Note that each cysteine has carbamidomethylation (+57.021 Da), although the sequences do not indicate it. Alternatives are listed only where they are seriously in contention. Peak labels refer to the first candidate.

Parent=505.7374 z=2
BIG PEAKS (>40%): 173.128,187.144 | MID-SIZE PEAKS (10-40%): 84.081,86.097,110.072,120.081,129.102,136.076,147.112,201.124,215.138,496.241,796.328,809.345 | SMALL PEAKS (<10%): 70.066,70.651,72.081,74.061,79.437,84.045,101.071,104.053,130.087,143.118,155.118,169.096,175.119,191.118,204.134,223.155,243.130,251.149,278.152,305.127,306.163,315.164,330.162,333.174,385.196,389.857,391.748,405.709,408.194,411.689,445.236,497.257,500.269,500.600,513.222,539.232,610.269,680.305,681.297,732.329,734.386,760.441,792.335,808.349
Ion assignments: 147.112 y1, 278.152 y2, 539.232 y4, 610.269 y5, 681.297 y6, 796.328 y7, 215.138 b2, 330.162 b3, 129.102 y1-H2O, 130.087 y1-NH3, 732.329 y7-CH4SO, 74.061 a1, 187.144 a2, 84.081 Imm-K-NH3, 86.097 Imm-L/I, 104.053 Imm-M
Suggested sequence: TIDAAM[Oxidation]NMK
Match confidence: 0.80
Next best: TIDAAMNM[Oxidation]K [0.15]
Protein match: Pyruvate carboxylase (PSYICH_LOCUS11609, A0A9P0CYZ9)

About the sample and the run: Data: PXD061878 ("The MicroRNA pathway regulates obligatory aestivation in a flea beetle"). Sample origin: Psylliodes chrysocephalus. Experimental condition: material: whole body, adult females (pool of 4). The proteins had been digested by trypsin. The measurements used Q Exactive as the mass spectrometer and HCD for fragmentation.